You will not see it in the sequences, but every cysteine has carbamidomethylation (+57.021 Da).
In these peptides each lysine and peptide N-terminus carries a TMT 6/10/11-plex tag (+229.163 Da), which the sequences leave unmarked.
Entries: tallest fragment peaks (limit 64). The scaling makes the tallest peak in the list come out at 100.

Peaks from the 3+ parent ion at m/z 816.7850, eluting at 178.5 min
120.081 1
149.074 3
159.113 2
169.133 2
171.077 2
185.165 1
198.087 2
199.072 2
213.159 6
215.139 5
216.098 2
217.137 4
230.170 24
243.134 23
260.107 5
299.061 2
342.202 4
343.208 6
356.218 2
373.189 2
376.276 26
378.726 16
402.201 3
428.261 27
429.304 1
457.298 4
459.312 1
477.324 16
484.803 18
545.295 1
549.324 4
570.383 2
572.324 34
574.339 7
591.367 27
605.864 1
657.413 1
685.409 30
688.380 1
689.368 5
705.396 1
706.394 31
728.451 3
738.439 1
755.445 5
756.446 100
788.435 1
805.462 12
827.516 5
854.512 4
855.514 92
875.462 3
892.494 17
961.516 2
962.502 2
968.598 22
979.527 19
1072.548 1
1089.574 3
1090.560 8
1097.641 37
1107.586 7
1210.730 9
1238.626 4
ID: NLDLAVLELMQSSVDNTK [0.99]
Mods: only the fixed ones; Elemental formula: C100[13C]8H184N24[15N]2O35S; Backbone bonds with an ion: 16 of 17; Protein match: DNA-dependent protein kinase catalytic subunit (PRKDC, P78527); Protein's organism: Homo sapiens; Neutral mass: 2447.333 Da; Order not fixed by the main ion series: N1-L2
Assignments:
120.081 1 ?
149.074 3 ?
159.113 2 ?
169.133 2 ?
171.077 2 ?
185.165 1 int(VL-CO)
198.087 2 int(QS-H2O)
199.072 2 ?
213.159 6 int(VL)
215.139 5 int(LE-CO)
216.098 2 int(QS)
217.137 4 ?
230.170 24 intact tag
243.134 23 int(LE)
260.107 5 int(MQ)
299.061 2 ?
342.202 4 int(LDL)
343.208 6 ?
356.218 2 int(LEL)
373.189 2 int(LMQ)
376.276 26 y1
378.726 16 ?
402.201 3 int(QSSV)
428.261 27 ?
429.304 1 a2
457.298 4 b2
459.312 1 y2-H2O
477.324 16 y2
484.803 18 ?
545.295 1 y8-H2O^2
549.324 4 ?
570.383 2 ?
572.324 34 b3
574.339 7 y3-NH3
591.367 27 y3
605.864 1 ?
657.413 1 a4
685.409 30 b4
688.380 1 y4-H2O
689.368 5 y4-NH3
705.396 1 ?
706.394 31 y4
728.451 3 a5
738.439 1 b5-H2O
755.445 5 ?
756.446 100 b5
788.435 1 y5-NH3
805.462 12 y5
827.516 5 a6
854.512 4 ?
855.514 92 b6
875.462 3 y6-NH3
892.494 17 y6
961.516 2 y7-H2O
962.502 2 y7-NH3
968.598 22 b7
979.527 19 y7
1072.548 1 ?
1089.574 3 y8-H2O
1090.560 8 y8-NH3
1097.641 37 b8
1107.586 7 y8
1210.730 9 b9
1238.626 4 y9

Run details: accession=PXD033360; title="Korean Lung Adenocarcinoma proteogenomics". Derived from Homo sapiens. The sample: material: lung tissue; clinical group: never-smoker lung adenocarcinoma without EGFR or ALK alteration; extract: tryptic peptides, high-pH reversed-phase fraction, global proteome; fraction: 6. Peptides were produced with trypsin as the protease. The spectra come from Q Exactive, and fragmentation was by HCD.